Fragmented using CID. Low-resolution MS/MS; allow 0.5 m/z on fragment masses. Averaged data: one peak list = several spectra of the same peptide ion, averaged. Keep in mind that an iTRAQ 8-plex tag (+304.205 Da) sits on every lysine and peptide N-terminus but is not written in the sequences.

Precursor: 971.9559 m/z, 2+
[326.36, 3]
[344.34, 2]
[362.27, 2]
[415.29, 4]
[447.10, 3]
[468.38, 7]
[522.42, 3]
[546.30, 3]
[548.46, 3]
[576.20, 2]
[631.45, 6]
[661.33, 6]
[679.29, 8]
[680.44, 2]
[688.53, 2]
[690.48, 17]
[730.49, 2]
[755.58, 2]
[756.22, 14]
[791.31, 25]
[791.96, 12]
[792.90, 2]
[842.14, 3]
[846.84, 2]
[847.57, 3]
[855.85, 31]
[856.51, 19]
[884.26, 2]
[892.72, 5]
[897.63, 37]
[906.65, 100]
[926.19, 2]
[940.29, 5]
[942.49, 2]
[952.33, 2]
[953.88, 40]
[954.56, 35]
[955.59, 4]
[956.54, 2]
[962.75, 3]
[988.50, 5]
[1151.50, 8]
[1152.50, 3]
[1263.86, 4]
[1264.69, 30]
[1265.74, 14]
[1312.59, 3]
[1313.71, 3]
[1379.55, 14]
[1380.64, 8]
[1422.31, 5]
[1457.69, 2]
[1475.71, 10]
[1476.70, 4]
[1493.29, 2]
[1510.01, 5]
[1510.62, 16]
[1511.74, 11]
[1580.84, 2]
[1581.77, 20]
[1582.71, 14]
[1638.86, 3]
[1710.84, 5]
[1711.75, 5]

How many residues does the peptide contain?
14 amino acid residues.

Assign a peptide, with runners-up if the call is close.
YYGGNEYIDMAETL [99%]

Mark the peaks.
y3 362.27; y4-H2O 415.29; b1 468.38; y5-H2O 546.30; b2 631.45; y6-H2O 661.33; y6 679.29; y6 M+1 680.44; b6 988.50; b7 1151.50; b7 M+1 1152.50; b8 1264.69; b8 M+1 1265.74; y12 1312.59; y12 M+1 1313.71; b9 1379.55; b9 M+1 1380.64; y13-H2O 1457.69; y13 1475.71; y13 M+1 1476.70; b10 1510.62; b10 M+1 1511.74; b11 1581.77; b11 M+1 1582.71; b12 1710.84; b12 M+1 1711.75

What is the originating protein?
Serine hydroxymethyltransferase 1, mitochondrial (SHM1, Q9SZJ5), residues 111 to 124 (not unique: other genes encoding it, 1).